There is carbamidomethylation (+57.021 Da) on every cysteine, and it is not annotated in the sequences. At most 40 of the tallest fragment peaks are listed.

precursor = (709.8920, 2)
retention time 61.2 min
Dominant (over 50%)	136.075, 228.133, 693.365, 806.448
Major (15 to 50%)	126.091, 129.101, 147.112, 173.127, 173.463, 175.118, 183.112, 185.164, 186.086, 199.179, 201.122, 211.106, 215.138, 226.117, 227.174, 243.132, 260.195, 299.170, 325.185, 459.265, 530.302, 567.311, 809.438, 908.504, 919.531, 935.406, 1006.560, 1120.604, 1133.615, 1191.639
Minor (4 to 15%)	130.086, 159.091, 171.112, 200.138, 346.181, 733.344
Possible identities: {"LNANSIIYALNGR": "99%"}
Elemental formula: C62H103N19O19
Theoretical neutral mass: 1417.7678 Da
Mass error: +1.2 ppm
Bonds covered: 10 of 12
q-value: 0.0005
Cleavage: one end was not made by the enzyme
Order taken from the database: L1-N2, N11-G12
Matched peaks:
806.448 → y7
693.365 → y6
228.133 → b2
136.075 → imm Y
1006.560 → y9
199.179 → internal-II-CO
919.531 → y8
175.118 → y1
530.302 → y5
183.112 → internal-SI-H2O
201.122 → internal-SI
1191.639 → y11
299.170 → b3
1120.604 → y10
227.174 → internal-II
459.265 → y4
186.086 → internal-NA
211.106 → b2-NH3
173.127 → internal-SI-CO
346.181 → y3
200.138 → a2

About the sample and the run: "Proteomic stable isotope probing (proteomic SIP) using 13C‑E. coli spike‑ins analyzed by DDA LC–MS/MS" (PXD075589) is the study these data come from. Sample conditions: organism: mouse gut microbiome with Escherichia coli spike-in; material: feces peptides spiked with E. coli peptides; treatment: 13C-labeled E. coli peptide spike-in; dose: 50 atom% 13C. Enzyme: trypsin. The fragmentation method was HCD, and the measurements were made on Orbitrap Fusion.